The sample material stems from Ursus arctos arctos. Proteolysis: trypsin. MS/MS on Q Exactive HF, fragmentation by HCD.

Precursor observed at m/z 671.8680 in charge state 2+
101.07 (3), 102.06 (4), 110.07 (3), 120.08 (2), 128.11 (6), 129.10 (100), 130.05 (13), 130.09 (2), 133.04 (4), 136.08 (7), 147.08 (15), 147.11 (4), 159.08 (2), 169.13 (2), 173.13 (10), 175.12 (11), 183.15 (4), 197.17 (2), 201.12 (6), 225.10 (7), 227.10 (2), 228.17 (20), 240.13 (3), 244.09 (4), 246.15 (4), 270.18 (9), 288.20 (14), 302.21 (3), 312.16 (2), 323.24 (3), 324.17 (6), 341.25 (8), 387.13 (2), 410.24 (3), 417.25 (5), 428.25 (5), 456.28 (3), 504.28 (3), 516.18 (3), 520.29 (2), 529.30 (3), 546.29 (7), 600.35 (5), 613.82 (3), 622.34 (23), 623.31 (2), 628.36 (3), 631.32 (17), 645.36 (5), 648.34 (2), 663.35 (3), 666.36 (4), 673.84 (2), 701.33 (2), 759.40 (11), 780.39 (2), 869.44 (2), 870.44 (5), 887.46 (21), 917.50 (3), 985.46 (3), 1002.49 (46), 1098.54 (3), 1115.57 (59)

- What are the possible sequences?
  VKIDQNVEELR
Confidence in the match: 0.99
Other possibilities: none found

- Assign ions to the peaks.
  y9: 1115.57
y8: 1002.49
y10^2+: 622.34
y7: 887.46
b2: 228.17
y2: 288.20
y1: 175.12
y6: 759.40
b3: 341.25
y4: 546.29
y7-17: 870.44
y5: 645.36
y3: 417.25
int DQ: 244.09
immonium E: 102.06
immonium Q: 101.07
b3-18: 323.24
b4: 456.28
p-17^2+: 663.35
y9-17: 1098.54
y10-17^2+: 613.82
y8-17: 985.46
y7-18: 869.44

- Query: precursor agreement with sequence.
  Referenced to the computed m/z of 671.8699, the error is -2.8 ppm.

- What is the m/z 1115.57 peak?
  The signal at m/z 1115.57 corresponds to y9, namely the last 9 residues (IDQNVEELR), charge 1+.

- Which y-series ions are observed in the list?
  y1, y2, y3, y4, y5, y6, y7, y8, y9 and y10.